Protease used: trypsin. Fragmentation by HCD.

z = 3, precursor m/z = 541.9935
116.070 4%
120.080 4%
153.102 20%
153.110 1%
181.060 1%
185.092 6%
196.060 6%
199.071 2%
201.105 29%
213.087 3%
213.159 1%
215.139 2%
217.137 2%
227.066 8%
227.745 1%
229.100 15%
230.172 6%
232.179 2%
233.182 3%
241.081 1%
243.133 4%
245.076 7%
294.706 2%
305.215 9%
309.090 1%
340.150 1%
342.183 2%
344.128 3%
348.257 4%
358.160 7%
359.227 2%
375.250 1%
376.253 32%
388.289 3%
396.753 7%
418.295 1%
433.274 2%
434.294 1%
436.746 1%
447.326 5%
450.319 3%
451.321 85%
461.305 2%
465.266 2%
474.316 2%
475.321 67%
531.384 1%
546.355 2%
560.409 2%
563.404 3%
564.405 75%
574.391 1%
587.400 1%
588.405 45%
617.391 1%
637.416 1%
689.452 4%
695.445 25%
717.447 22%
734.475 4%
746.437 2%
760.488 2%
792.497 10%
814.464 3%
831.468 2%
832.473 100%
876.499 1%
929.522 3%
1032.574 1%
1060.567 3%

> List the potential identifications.
(tmtpro)-AVLEDPMLK(tmtpro)
Confidence: 99%

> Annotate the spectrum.
int DP-CO 185.092, int PM-CO 201.105, int DP 213.087, int VL 213.159, int LE-CO 215.139, int ED-H2O 227.066, int PM 229.100, int LE 243.133, int ED 245.076, tag ion 305.215, int LED-H2O 340.150, int PML 342.183, int DPM 344.128, a1 348.257, int LED 358.160, b1 376.253, y4(2+) 396.753, y1-NH3 434.294, a2 447.326, y1 451.321, b2 475.321, a3 560.409, y2 564.405, b3 588.405, a4 689.452, y3 695.445, b4 717.447, y4 792.497, b5-H2O 814.464, b5 832.473, b6 929.522, a7 1032.574, b7 1060.567

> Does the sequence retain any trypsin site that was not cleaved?
There are none.